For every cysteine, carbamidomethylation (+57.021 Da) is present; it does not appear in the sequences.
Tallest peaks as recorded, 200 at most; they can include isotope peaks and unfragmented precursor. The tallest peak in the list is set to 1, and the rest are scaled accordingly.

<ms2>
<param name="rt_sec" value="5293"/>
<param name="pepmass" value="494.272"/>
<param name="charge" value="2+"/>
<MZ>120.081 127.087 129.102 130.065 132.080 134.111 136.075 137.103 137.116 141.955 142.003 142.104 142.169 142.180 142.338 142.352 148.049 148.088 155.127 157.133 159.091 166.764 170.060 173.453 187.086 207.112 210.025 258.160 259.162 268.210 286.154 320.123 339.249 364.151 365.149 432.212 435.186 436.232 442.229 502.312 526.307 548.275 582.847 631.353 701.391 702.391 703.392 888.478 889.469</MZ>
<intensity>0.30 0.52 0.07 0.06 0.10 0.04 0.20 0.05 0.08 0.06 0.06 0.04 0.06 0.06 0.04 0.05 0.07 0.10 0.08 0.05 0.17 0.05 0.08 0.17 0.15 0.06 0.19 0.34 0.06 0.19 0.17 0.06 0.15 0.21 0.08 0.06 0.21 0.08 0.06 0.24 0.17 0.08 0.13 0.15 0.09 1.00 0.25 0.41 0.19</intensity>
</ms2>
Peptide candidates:
  VWAEYALK[Label:13C(6)15N(2)] (0.99)
Formula: C42[13C]6H70N8[15N]2O12
Explained intensity: 53%
Cleavages seen: 7 of 7
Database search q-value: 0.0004
Species: Homo sapiens
Precursor neutral mass: 986.529 Da
Stretches of unproven order: none
Ion assignments: immonium Y (136.075), y1-H2O+ (137.116), y1+ (155.127), immonium W (159.091), a2+ (258.160), a2+ isotope (259.162), y2+ (268.210), b2+ (286.154), y3+ (339.249), int(AEY) (364.151), int(AEYA) (435.186), y4+ (502.312), y5+ (631.353), y6+ (702.391), y6+ isotope (703.392), y7+ (888.478)

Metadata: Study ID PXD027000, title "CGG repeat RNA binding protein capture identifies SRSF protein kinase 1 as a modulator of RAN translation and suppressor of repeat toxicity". The sample originates from Homo sapiens. Triplex SILAC HEK293T, PP7-tagged RNA baits captured with PCP-3xFLAG on M2 FLAG beads; on-bead DTT reduction and trypsin digestion; 50 cm PepMap C18 nano-LC, 180 min gradient; Orbitrap Fusion. Sample details: strain: HEK293T; material: cells; extract: FLAG pull-down of PP7-tagged RNA. Digestion: trypsin. Mass spectrometer Orbitrap Fusion, fragmentation HCD.